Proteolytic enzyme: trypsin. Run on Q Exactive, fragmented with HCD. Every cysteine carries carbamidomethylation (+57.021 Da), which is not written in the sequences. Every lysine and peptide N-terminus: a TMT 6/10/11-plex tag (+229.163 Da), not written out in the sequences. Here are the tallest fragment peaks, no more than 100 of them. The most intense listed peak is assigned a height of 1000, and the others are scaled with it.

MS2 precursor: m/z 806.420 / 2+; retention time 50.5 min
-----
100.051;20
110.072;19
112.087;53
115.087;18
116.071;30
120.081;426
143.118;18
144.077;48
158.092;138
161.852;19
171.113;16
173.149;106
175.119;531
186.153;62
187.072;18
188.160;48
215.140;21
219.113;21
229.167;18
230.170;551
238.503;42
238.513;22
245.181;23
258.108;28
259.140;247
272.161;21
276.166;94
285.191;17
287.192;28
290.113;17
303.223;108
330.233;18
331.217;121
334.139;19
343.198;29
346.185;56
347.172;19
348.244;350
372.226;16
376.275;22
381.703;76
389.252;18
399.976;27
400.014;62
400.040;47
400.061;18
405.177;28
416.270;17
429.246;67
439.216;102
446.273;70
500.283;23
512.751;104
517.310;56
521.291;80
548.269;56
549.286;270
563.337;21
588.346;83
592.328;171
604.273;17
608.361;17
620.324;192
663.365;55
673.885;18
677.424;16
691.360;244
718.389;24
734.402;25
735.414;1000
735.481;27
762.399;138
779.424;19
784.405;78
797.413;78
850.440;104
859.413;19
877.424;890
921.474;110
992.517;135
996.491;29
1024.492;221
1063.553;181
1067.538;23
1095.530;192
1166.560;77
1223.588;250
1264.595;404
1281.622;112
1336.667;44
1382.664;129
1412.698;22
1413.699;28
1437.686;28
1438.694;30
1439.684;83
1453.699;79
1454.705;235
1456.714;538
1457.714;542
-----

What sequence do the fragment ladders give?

A neutral mass of 1610.825 Da follows from the precursor at m/z 806.420 with charge 2+.

y ladder from the C-terminus, baseline water + proton = 19.018:
y1 175.119: +156.101 = R
y2 276.166: +101.047 = T
y3 389.252: +113.086 = L/I
y4 446.273: +57.021 = G
y5 517.310: +71.037 = A
y6 588.346: +71.036 = A
y7 735.414: +147.068 = F
y8 850.440: +115.026 = D
y9 921.474: +71.034 = A
y10 992.517: +71.043 = A
y11 1063.553: +71.036 = A
y(n) 1281.622: +218.069 = a gap, perhaps A + M(+15.99), or M + S
From: last y ion; to: whole peptide (MH+); difference: 330.21 = T with the terminal +229.16

The b ions, taken from the N-terminus, build up from a proton (1.007):
b1 331.217: +330.210 = T with the terminal +229.16
b(n) 549.286: +218.069 = a gap, perhaps A + M(+15.99), or M + S
b(n) 620.324: +71.038 = A
b(n) 691.360: +71.036 = A
b(n) 762.399: +71.039 = A
b(n) 877.424: +115.025 = D
b(n) 1024.492: +147.068 = F
b(n) 1095.530: +71.038 = A
b(n) 1166.560: +71.030 = A
b(n) 1223.588: +57.028 = G
b(n) 1336.667: +113.079 = L/I
Gap from the last b ion to MH+ - H2O: 257.16 = a gap, perhaps R + T

Putting the steps together: T[218.069]AAADFAAGLTR. This is not a full sequence. I and L are not distinguished.

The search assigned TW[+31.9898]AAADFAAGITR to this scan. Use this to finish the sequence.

218.069 = W[+31.9898] (calculated 218.069)
Calculated mass 1610.826 Da; observed 1610.825 Da.

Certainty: 90%
Assignments:
735.414 y7
877.424 b6
230.170 whole tag
175.119 y1
120.081 imm. F
1264.595 y12-17
549.286 b2
1223.588 b10
259.140 y2-17
691.360 b4
1024.492 b7
1095.530 b8
620.324 b3
1063.553 y11
592.328 a3
158.092 y1-17
762.399 b5
992.517 y10
331.217 b1
1281.622 y12
921.474 y9
303.223 a1
850.440 y8
276.166 y2
588.346 y6
521.291 a2
797.413 precursor-18^2
1166.560 b9
446.273 y4
429.246 y4-17
517.310 y5
663.365 a4
112.087 imm. R-17
1336.667 b11
343.198 internal AGIT
996.491 a7
258.108 internal AAD
405.177 internal AADF
734.402 a5
718.389 y7-17
500.283 y5-17
1067.538 a8
215.140 internal IT
219.113 internal FA
272.161 internal GIT
334.139 internal ADF
859.413 b6-18
347.172 internal FAAG
143.118 internal GI-28
389.252 y3
187.072 internal AD
290.113 internal W[+31.9898]A
372.226 y3-17
171.113 internal GI